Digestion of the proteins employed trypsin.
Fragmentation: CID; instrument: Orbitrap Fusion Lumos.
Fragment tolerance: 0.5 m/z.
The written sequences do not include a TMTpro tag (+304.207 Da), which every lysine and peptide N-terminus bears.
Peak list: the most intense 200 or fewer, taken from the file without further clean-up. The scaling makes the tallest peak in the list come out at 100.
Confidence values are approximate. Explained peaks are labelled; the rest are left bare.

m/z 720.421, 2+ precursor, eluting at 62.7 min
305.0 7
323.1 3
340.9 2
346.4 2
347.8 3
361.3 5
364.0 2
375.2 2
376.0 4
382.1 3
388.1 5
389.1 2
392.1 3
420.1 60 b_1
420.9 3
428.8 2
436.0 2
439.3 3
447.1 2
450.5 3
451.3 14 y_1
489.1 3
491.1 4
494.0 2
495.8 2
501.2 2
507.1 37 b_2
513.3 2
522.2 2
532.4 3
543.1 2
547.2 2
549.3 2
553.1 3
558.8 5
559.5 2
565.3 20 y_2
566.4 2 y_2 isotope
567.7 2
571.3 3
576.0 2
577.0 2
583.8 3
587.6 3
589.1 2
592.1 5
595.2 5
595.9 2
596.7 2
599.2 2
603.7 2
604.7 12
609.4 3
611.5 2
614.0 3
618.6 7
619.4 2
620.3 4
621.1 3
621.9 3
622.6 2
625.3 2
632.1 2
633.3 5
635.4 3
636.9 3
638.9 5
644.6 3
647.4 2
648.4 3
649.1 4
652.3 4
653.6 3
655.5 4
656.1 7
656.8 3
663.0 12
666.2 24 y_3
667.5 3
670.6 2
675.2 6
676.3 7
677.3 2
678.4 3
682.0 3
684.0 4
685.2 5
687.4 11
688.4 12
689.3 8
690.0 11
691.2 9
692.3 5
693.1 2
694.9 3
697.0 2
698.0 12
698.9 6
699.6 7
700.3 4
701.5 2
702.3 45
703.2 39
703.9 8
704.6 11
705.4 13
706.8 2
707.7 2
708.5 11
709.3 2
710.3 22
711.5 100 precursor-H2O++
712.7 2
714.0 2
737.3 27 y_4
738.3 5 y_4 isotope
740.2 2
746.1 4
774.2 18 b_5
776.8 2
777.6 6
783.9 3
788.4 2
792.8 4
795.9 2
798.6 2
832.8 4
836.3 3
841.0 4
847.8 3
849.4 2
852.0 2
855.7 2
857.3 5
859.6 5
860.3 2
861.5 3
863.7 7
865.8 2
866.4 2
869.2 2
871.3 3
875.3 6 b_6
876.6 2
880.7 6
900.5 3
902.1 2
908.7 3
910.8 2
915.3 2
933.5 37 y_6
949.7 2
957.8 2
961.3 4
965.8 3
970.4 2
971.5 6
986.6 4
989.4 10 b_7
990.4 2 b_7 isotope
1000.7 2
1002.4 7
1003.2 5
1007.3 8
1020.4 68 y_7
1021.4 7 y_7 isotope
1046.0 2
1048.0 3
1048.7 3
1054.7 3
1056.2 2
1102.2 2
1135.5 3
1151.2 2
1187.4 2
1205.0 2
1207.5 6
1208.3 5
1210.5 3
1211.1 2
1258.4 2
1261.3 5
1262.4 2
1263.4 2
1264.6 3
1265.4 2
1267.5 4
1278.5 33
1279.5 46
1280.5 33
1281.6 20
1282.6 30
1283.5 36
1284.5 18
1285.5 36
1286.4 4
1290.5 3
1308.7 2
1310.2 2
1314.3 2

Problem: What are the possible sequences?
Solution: DSPVATNK (almost certain)

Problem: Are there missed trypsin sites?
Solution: Count: 0.

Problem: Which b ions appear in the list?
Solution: b1, b2, b5, b6 and b7.